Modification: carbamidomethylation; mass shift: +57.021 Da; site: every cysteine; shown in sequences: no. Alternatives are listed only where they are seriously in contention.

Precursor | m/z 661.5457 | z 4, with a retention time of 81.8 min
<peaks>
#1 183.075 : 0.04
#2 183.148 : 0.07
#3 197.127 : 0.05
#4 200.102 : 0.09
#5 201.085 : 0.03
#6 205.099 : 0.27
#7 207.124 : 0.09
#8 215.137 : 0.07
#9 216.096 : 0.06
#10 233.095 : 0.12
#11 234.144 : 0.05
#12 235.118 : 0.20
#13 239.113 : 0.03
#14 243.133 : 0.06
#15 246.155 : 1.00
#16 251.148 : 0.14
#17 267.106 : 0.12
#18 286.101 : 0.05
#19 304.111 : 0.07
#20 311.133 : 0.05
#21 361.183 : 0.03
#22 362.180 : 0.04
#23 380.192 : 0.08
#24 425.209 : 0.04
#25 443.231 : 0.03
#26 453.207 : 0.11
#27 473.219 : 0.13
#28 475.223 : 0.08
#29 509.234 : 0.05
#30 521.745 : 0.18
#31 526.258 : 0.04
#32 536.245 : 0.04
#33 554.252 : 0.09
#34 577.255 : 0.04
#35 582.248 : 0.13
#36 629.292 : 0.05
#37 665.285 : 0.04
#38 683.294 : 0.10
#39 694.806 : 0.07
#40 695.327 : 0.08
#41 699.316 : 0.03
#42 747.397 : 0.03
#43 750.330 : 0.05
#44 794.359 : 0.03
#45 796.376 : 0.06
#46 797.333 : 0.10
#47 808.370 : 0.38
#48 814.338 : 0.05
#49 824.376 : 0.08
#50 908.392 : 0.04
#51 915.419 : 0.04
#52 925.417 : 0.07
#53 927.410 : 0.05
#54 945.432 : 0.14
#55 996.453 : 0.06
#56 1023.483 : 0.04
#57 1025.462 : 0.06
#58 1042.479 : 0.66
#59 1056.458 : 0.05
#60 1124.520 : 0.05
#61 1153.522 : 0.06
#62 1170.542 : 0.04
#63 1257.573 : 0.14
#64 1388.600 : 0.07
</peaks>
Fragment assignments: y2+ at 246.155 | y3+ at 361.183 | y4+ at 475.223 | y6+ at 808.370 | y7+ at 945.432 | y7++ at 473.219 | y8+ at 1042.479 | y8++ at 521.745 | y9+ at 1170.542 | y10+ at 1257.573 | y10++ at 629.292 | y11+ at 1388.600 | y11++ at 694.806 | y13++ at 794.359 | y15++ at 915.419 | y17+++ at 699.316 | b2+ at 233.095 | b7+ at 814.338 | b8+ at 927.410 | b9+ at 1056.458 | y8-NH3+ at 1025.462 | y9-NH3+ at 1153.522 | y9-NH3++ at 577.255 | y12-NH3++ at 750.330 | a2+ at 205.099 | EA-H2O internal at 183.075 | AQ internal at 200.102 | EA internal at 201.085 | PH-CO internal at 207.124 | EL-CO internal at 215.137 | SQ internal at 216.096 | PH internal at 235.118 | HE-CO internal at 239.113 | EL internal at 243.133 | LH internal at 251.148 | HE internal at 267.106 | TSD-H2O internal at 286.101 | TSD internal at 304.111 | LHE-H2O internal at 362.180 | LHE internal at 380.192 | SDLH internal at 453.207 | HELE internal at 509.234 | PHFWND internal at 797.333
Peptide: MTSDLHELEAQMSQPHFWNDAR
Conf.: confident
Other possibilities: none in contention
Modifications: none | Calculated mass: 2642.1642 Da | Cleavages seen: 14 of 21 | From protein: Peptide chain release factor 2 (prfB, A0A0K2GCL6) | Taxon: Nitrospira moscoviensis | Order not shown by the fragments: M1-T2, S3-L5, H6-E7, A10-Q11, F17-W18, A21-R22

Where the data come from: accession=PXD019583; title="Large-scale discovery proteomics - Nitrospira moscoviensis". In terms of species, the sample is from Nitrospira moscoviensis. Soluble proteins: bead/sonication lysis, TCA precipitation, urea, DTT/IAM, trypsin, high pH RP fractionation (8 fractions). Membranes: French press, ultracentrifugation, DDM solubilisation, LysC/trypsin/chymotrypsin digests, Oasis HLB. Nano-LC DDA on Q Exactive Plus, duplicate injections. Digested with trypsin.